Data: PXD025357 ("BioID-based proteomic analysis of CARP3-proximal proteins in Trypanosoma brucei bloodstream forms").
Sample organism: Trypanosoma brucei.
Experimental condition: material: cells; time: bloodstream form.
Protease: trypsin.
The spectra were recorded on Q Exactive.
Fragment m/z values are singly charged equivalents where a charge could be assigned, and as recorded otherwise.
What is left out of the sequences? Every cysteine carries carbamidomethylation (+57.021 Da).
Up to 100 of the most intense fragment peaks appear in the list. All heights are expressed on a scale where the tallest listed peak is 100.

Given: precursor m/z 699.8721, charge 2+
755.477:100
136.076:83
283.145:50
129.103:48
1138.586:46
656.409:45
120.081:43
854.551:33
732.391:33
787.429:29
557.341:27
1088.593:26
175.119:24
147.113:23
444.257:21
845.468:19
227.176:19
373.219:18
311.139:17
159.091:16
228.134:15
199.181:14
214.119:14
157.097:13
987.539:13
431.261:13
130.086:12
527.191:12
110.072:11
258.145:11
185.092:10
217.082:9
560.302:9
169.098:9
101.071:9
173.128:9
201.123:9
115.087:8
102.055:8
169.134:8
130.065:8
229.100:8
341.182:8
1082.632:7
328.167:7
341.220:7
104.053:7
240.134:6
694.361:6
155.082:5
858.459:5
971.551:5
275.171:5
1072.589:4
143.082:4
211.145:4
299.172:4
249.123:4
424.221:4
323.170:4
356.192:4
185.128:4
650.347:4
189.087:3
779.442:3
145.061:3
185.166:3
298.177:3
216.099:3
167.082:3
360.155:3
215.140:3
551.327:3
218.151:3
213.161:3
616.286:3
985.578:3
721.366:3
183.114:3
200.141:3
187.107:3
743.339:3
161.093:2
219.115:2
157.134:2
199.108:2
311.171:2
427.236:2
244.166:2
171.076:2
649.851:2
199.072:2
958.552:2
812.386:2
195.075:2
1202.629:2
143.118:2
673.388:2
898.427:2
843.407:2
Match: SGDGPMVVVLAPTR
Est. probability: 99%
Other possibilities: none in contention
PTMs: none | Calculated mass: 1397.7337 Da | Bonds covered: 10 of 13 | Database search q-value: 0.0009 | Taxon: Trypanosoma brucei | Measured neutral mass: 1397.730 Da
What each peak is: y1 = 175.119, y3 = 373.219, y4 = 444.257, y5 = 557.341, y6 = 656.409, y7 = 755.477, y8 = 854.551, y9 = 985.578, y10 = 1082.632, b2 = 145.061, b8 = 743.339, y3-NH3 = 356.192, b6-H2O = 527.191, int. PMV = 328.167, int. PMVV = 427.236, imm(M) = 104.053